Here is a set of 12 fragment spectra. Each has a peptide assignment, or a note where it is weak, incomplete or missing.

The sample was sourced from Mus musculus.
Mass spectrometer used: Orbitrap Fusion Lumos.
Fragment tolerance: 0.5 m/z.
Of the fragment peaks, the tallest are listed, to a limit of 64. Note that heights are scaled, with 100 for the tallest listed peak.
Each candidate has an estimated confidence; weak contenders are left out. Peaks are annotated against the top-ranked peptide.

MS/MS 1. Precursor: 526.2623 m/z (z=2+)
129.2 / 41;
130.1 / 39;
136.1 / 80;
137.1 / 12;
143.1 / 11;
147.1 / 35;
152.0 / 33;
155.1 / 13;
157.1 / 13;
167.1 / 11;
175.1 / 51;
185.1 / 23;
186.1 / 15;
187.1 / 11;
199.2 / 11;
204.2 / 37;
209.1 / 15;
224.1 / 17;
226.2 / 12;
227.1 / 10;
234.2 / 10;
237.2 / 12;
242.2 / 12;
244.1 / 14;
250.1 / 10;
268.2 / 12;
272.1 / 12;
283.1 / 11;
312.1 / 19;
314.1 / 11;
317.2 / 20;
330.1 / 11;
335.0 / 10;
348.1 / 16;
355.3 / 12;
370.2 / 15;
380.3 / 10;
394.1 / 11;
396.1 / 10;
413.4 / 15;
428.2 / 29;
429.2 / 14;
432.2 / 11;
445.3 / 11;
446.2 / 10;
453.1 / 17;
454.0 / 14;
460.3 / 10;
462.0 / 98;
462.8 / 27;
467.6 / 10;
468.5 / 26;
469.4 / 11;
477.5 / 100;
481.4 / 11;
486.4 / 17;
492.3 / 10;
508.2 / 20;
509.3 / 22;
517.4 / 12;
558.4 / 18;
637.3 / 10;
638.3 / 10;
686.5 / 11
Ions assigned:
147.1,y1 +K
204.2,y2 +G
317.2,y3 +L
445.3,y4 +Q
558.4,y5 +L
686.5,y6 +Q
129.2,y1-18
167.1,b2-98
268.2,b3-98
348.1,b3-18
396.1,b4-98
509.3,b5-98
637.3,b6-98
237.2,a2
477.5,precursor-98^2
517.4,precursor-18^2
Assignment: S(ph)PTQLQLGK
Confidence: fairly high, 85%
Close rivals: SPT(ph)QLQLGK (very low, 15%)
Calculated monoisotopic mass: 1050.5111 Da
Precursor error: -1.0 ppm
Order taken from the database: S1-T3

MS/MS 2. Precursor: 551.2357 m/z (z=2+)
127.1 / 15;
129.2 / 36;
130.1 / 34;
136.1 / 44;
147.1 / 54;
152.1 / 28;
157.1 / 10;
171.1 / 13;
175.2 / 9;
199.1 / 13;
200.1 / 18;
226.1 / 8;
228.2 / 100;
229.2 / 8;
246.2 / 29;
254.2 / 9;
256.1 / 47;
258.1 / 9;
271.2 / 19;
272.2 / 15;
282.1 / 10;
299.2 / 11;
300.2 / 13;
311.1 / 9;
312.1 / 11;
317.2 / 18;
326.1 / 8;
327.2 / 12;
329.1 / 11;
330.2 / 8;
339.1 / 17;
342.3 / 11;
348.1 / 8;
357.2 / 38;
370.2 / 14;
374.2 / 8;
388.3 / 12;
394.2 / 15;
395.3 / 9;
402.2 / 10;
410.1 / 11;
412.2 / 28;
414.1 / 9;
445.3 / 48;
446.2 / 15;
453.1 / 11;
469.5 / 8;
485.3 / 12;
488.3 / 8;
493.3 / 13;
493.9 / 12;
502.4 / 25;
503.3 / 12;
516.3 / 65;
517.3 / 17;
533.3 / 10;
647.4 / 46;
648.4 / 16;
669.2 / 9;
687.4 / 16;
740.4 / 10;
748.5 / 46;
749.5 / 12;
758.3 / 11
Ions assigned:
147.1,y1 +K
246.2,y2 +V
317.2,y3 +A
388.3,y4 +A
445.3,y5 +G
516.3,y6 +A
647.4,y7 +M
748.5,y8 +T
129.2,y1-18
228.2,y2-18
299.2,y3-18
300.2,y3-17
127.1,b2-98
256.1,b3-98
357.2,b4-98
488.3,b5-98
687.4,b8-98
758.3,b9-98
326.1,a3
502.4,precursor-98^2
446.2,y5 13C
517.3,y6 13C
648.4,y7 13C
749.5,y8 13C
Assignment: GS(ph)ETMAGAAVK
Confidence: high, 98%
Calculated monoisotopic mass: 1100.4573 Da
Precursor error: -0.4 ppm
Order taken from the database: G1-E3

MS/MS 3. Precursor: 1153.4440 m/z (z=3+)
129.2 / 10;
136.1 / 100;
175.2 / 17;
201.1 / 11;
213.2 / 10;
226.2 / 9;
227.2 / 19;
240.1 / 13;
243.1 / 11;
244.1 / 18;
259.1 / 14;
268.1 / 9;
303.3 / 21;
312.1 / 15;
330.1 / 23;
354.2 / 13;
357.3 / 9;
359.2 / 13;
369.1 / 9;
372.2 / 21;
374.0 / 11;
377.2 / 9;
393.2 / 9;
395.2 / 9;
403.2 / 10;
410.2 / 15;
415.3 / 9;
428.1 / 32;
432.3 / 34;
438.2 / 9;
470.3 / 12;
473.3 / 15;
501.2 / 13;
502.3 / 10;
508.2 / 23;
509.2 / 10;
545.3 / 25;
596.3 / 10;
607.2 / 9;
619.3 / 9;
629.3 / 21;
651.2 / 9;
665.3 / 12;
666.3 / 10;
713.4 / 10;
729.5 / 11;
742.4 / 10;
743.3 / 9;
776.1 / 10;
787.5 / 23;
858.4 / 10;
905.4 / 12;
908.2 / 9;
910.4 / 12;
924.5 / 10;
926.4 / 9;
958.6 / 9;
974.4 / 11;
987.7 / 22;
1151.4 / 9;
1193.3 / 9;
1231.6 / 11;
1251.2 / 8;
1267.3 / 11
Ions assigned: no ion series assigned
Assignment: not identified

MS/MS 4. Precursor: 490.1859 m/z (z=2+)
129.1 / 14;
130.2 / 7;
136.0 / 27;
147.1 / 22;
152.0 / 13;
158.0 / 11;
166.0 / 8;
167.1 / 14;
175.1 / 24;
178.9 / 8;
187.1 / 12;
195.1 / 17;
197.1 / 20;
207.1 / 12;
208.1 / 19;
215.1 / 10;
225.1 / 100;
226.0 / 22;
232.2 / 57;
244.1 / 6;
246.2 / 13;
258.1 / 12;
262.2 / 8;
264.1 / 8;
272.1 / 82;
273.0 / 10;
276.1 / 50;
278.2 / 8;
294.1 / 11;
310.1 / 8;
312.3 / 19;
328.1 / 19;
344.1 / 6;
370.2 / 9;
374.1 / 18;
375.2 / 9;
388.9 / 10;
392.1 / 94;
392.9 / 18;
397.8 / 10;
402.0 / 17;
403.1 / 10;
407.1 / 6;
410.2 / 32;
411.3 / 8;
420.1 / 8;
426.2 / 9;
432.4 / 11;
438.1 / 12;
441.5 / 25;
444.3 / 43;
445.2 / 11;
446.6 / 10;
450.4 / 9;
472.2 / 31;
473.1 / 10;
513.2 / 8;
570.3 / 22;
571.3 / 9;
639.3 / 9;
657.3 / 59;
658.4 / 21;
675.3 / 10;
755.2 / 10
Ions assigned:
175.1,y1 +R
232.2,y2 +G
444.3,y4 +PD
755.2,y7 +SGS(ph)
225.1,b2 +SH
312.3,b3 +S
215.1,y2-17
513.2,y5-98
570.3,y6-98
657.3,y7-98
207.1,b2-18
294.1,b3-18
438.1,b5-98
197.1,a2
441.5,precursor-98^2
445.2,y4 13C
571.3,y6-98 13C
658.4,y7-98 13C
Assignment: SHSGS(ph)PDGR
Confidence: fairly high, 95%
Calculated monoisotopic mass: 978.3556 Da
Precursor error: +1.6 ppm
Order taken from the database: S1-H2, G4-S5, P6-D7

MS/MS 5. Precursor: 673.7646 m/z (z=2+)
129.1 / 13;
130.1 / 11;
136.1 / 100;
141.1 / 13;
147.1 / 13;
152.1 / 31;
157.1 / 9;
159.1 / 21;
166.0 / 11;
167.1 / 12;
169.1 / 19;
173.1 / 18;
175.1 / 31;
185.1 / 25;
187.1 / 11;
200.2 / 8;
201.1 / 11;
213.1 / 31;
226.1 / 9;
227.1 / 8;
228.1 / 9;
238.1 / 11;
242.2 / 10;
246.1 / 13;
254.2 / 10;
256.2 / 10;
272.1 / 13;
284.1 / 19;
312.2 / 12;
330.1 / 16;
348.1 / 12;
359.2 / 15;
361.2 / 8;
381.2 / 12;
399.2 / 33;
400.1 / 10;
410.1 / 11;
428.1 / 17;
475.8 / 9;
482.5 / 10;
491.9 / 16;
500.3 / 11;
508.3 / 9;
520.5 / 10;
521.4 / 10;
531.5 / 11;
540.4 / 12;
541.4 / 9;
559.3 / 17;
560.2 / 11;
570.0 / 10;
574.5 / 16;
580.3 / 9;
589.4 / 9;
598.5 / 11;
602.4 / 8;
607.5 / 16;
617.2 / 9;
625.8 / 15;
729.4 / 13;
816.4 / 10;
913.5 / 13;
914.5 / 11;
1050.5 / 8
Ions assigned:
175.1,y1 +R
359.2,y3 +PS
169.1,b2 +AP
157.1,y1-18
428.1,y4-98
729.4,y7-98
816.4,y8-98
913.5,y9-98
238.1,b3-98
141.1,a2
559.3,y5-98 or b6-18
Assignment: APS(ph)PSGLMS(ph)PSR
Confidence: fairly high, 95%
Calculated monoisotopic mass: 1345.5139 Da
Precursor error: +0.6 ppm
Order taken from the database: A1-P2, S3-S9, P10-S11

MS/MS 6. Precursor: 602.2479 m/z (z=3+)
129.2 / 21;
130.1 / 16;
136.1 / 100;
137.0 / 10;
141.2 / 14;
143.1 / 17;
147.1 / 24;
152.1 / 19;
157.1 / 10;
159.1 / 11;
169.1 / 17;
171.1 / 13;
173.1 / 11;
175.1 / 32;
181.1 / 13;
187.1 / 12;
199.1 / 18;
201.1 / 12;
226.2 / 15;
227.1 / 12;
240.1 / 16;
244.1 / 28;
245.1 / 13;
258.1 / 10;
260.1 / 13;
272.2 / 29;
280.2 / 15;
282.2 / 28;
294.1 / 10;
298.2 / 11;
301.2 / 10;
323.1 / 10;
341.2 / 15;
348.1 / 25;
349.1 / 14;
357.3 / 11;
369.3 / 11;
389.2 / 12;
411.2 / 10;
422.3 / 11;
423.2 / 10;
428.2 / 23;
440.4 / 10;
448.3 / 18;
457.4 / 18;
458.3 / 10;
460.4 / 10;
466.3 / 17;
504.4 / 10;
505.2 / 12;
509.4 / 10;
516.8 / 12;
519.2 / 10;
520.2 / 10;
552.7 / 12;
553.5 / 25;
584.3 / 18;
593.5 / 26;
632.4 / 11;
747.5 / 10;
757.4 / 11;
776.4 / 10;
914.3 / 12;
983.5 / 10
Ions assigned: no ion series assigned
Assignment: no peptide assigned

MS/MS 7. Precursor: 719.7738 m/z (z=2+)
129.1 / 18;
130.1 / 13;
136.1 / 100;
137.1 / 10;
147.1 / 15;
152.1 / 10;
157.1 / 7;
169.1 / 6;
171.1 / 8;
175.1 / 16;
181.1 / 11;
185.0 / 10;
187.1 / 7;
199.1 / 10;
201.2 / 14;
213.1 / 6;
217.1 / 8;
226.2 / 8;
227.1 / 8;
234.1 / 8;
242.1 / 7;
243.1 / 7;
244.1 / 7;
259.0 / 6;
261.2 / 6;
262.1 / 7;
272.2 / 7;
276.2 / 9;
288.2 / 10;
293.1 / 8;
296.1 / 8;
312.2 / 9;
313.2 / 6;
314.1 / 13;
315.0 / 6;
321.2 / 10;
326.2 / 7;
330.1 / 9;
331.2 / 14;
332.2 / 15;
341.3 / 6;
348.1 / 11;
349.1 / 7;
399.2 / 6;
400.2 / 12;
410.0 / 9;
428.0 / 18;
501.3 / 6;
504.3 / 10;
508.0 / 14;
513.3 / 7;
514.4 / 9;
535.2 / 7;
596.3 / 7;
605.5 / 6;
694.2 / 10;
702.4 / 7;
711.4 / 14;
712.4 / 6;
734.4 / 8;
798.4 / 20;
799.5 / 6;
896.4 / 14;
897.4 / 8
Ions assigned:
147.1,y1 +K
234.1,y2 +S
331.2,y3 +P
217.1,b2 +ES
332.2,b3 +D
129.1,y1-18
400.2,y4-98
513.3,y5-98
694.2,y6-18
896.4,y8-98
199.1,b2-18
314.1,b3-18 or y3-17
897.4,y8-98 13C
Assignment: ESDLS(ph)DTLS(ph)PSK
Confidence: low, 55%
Close rivals: ESDLSDT(ph)LS(ph)PSK (low, 40%)

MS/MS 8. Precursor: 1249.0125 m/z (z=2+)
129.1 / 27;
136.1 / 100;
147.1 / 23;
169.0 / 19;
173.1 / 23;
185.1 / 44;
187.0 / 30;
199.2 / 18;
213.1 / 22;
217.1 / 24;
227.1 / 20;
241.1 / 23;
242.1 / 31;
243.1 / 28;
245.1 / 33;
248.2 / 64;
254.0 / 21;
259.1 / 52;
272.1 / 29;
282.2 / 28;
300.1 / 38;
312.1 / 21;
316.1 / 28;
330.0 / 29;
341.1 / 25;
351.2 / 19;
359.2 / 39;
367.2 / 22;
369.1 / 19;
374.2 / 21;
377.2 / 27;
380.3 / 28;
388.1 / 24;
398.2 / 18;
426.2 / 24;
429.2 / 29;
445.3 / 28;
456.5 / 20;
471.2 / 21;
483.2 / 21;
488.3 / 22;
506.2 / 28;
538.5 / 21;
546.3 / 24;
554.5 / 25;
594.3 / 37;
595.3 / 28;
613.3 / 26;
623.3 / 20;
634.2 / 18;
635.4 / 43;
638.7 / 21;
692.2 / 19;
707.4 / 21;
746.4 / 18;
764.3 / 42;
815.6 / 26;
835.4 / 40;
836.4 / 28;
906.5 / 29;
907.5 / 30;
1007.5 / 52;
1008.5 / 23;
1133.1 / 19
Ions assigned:
147.1,y1 +K
248.2,y2 +T
377.2,y3 +E
506.2,y4 +E
635.4,y5 +E
764.3,y6 +E
835.4,y7 +A
906.5,y8 +A
1007.5,y9 +T
185.1,b2 +(ac)-AA
300.1,b3 +D
429.2,b4 +E
129.1,y1-18
359.2,y3-18
488.3,y4-18
746.4,y6-18
815.6,y16-98^2
282.2,b3-18
272.1,a3
1008.5,y9 13C
Assignment: (ac)-AADEEPDS(ph)PSGALQTAAEEEETK
Confidence: medium, 75%
Close rivals: (ac)-AADEEPDSPS(ph)GALQTAAEEEETK (very low, 20%)

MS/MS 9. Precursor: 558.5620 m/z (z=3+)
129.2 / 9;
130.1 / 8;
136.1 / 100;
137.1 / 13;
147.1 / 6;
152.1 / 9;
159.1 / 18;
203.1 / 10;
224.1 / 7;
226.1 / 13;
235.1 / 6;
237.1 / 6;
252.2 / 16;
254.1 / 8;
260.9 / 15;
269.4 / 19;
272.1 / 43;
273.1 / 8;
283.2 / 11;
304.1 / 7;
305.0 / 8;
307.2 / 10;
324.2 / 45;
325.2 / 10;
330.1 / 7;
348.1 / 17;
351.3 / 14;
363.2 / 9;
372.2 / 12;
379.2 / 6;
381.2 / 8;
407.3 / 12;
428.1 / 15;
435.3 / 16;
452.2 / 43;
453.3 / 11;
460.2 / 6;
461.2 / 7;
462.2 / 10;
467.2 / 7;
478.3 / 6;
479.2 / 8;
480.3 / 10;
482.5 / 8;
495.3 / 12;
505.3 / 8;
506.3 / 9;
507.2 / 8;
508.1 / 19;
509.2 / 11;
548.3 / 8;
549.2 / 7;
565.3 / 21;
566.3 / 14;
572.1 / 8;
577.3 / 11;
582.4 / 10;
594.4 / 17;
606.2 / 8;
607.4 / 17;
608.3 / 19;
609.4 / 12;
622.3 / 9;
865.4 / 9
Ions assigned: no ion series assigned
Assignment: no peptide assigned

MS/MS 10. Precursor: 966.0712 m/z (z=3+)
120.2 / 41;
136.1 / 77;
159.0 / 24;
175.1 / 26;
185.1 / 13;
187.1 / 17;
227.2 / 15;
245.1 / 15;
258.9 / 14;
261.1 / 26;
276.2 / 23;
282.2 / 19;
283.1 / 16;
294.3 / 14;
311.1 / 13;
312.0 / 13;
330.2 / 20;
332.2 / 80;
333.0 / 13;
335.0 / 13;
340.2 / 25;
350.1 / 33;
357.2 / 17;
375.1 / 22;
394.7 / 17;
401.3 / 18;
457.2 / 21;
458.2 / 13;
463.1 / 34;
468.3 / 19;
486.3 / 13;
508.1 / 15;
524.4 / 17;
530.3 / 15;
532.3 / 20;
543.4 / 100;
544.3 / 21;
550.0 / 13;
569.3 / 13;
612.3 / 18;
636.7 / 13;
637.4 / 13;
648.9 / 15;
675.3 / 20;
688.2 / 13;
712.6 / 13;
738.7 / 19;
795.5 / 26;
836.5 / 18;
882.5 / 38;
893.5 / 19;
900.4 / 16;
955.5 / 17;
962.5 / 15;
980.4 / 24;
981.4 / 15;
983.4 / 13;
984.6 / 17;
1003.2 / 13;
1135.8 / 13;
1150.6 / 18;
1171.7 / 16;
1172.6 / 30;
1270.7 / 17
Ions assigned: no ion series assigned
Assignment: no reliable match

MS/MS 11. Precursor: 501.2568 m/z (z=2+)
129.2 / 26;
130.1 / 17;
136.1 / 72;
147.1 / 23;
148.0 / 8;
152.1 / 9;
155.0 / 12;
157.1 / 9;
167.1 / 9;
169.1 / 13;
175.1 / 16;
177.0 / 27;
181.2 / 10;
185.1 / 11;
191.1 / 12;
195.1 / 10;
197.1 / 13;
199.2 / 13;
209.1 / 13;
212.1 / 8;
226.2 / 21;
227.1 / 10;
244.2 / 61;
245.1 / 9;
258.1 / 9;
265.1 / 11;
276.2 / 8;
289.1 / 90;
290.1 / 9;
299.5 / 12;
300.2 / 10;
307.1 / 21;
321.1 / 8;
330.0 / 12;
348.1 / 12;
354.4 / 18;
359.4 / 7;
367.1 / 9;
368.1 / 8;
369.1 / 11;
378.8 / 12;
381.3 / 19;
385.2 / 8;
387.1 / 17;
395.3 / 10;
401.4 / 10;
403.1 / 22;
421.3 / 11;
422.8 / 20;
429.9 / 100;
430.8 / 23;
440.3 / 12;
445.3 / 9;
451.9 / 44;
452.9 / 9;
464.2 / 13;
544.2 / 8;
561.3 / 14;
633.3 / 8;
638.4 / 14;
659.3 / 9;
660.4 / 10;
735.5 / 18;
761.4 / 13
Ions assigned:
147.1,y1 +K
244.2,y2 +P
440.3,y4 +PV
638.4,y6 +PT
197.1,b2 +VP
659.3,b6
129.2,y1-18
226.2,y2-18
464.2,b5-98
544.2,b5-18
561.3,b6-98
660.4,b7-98
169.1,a2
Assignment: VPS(ph)PTPVPK
Confidence: fairly high, 95%
Calculated monoisotopic mass: 1000.4994 Da
Precursor error: -0.4 ppm
Order taken from the database: V1-P2, P4-T5

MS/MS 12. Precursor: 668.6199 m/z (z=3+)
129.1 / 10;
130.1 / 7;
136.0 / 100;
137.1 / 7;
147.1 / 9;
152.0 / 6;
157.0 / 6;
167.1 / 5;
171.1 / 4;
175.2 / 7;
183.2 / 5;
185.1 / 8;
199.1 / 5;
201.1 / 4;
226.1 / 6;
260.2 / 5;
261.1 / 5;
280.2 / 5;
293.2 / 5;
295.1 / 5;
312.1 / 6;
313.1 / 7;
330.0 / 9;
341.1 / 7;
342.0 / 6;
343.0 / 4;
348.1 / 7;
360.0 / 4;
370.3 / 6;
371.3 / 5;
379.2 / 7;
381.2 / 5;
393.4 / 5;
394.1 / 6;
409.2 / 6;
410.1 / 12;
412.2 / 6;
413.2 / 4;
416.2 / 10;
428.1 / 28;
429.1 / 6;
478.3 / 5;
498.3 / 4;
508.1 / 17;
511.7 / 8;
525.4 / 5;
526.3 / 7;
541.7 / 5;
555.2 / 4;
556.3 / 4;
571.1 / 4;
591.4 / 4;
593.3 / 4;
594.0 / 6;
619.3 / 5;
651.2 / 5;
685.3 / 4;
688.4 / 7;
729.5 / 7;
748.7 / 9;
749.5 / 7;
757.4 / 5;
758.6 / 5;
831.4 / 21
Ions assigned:
175.2,y1 +R
312.1,y2 +H
409.2,y3 +P
185.1,b2 +SP
313.1,b3 +Q
412.2,b4 +V
525.4,b5 +L
478.3,y4-98
591.4,y5-98
757.4,b7-98
136.0,Imm-Y
Assignment: SPQVLYS(ph)PVS(ph)PLS(ph)PHR
Confidence: medium, 80%
Close rivals: SPQVLY(ph)SPVS(ph)PLS(ph)PHR (very low, 10%)